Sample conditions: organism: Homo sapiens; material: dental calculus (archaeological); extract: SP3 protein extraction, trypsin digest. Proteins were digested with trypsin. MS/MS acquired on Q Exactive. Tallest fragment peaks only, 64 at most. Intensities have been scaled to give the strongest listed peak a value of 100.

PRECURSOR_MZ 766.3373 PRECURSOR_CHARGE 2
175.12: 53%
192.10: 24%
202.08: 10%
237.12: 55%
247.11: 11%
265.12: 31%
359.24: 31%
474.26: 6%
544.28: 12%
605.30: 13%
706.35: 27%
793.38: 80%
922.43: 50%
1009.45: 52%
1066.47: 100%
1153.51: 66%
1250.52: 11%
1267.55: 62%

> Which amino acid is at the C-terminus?
R, arginine.

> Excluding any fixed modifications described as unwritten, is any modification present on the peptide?
None to report.

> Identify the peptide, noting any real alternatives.
YTNSGSESTMDAIR
How sure: almost certain, 99%

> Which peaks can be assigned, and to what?
y1 (175.12), NS internal (202.08), a2 (237.12), b2-H2O (247.11), b2 (265.12), y3 (359.24), y4 (474.26), y5 (605.30), y6 (706.35), y7 (793.38), y8 (922.43), y9 (1009.45), y10 (1066.47), y11 (1153.51), y12-NH3 (1250.52), y12 (1267.55)